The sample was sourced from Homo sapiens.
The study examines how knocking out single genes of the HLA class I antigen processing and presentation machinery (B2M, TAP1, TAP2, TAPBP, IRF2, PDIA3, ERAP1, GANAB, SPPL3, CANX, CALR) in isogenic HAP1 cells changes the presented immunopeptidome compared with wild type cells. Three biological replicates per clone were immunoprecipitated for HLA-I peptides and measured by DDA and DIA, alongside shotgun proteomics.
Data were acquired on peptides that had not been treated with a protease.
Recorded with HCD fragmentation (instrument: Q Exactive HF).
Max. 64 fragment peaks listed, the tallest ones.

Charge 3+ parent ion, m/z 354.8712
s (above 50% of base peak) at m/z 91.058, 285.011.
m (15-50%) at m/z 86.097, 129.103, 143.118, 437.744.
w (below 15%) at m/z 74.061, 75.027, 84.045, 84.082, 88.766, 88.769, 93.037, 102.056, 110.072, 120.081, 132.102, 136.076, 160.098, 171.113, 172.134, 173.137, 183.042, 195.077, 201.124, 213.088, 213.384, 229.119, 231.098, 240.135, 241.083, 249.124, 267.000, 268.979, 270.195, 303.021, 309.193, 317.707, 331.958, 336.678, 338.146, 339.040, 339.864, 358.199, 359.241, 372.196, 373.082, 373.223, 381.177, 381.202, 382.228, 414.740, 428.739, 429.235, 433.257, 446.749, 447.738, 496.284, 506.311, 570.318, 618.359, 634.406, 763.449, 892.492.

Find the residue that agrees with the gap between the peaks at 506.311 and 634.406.
The spacing comes out at 128.095. That corresponds to lysine (K), residue mass 128.095.

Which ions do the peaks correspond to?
{"132.102": "y1 +L", "359.241": "y3 +RA", "506.311": "y4 +F", "634.406": "y5 +K", "317.707": "y5++", "763.449": "y6 +E", "382.228": "y6++", "892.492": "y7 +E", "446.749": "y7++", "496.284": "y8++ +V", "171.113": "b2 +AV", "309.193": "y5-NH3++", "373.223": "y6-H2O++", "437.744": "y7-H2O++", "143.118": "a2", "84.045": "E-H2O immonium", "84.082": "K-NH3 immonium", "86.097": "L/I immonium", "102.056": "E immonium", "120.081": "F immonium"}

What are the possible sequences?
AVEEKFRAL
ID confidence: almost certain, 99%
Alternative assignments: -

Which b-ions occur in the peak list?
b2.